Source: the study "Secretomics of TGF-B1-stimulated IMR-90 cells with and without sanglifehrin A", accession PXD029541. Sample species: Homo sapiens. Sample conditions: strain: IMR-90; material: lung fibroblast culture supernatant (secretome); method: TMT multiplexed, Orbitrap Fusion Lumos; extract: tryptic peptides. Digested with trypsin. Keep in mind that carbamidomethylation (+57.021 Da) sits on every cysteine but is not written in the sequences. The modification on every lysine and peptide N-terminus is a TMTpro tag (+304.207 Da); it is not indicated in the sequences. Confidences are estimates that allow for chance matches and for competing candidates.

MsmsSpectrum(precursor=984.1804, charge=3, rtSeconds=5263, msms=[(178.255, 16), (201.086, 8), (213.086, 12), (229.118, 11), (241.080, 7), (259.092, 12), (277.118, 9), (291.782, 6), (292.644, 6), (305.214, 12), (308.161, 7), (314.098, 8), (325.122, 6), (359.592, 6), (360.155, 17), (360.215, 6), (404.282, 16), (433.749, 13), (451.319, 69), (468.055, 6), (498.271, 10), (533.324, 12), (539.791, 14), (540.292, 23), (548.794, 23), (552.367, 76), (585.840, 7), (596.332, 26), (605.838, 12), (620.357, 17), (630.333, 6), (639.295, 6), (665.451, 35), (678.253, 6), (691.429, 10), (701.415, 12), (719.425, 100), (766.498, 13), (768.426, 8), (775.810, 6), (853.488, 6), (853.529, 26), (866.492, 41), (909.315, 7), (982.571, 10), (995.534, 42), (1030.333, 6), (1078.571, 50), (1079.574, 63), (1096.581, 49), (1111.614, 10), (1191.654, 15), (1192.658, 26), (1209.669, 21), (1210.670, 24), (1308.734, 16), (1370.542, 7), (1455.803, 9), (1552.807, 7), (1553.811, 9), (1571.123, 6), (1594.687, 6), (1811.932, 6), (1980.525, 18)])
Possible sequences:
1. VESVFETLVEDSAEEESTLTK	confident, 99%
Precursor error: -0.3 ppm
Matched intensity: 69%
Source protein: Hypoxia up-regulated protein 1 (HYOU1, Q9Y4L1)
Measured neutral mass: 2949.519 Da
Identified fragments: int AE 201.086, int VE 229.118, int EE-H2O 241.080, int EE 259.092, int FE 277.118, cleaved tag 305.214, b_1+ 404.282, y_1+ 451.319, b_2+ 533.324, y_2+ 552.367, b_3+ 620.357, y_3+ 665.451, a_4+ 691.429, b_4-H2O+ 701.415, b_4+ 719.425, y_4+ 766.498, y_5+ 853.529, b_5+ 866.492, y_6+ 982.571, b_6+ 995.534, b_7-H2O+ 1078.571, b_7-H2O+ isotope 1079.574, b_7+ 1096.581, y_7+ 1111.614, b_8-H2O+ 1191.654, b_8+ 1209.669, b_8+ isotope 1210.670, b_9+ 1308.734, b_11+ 1552.807, b_11+ isotope 1553.811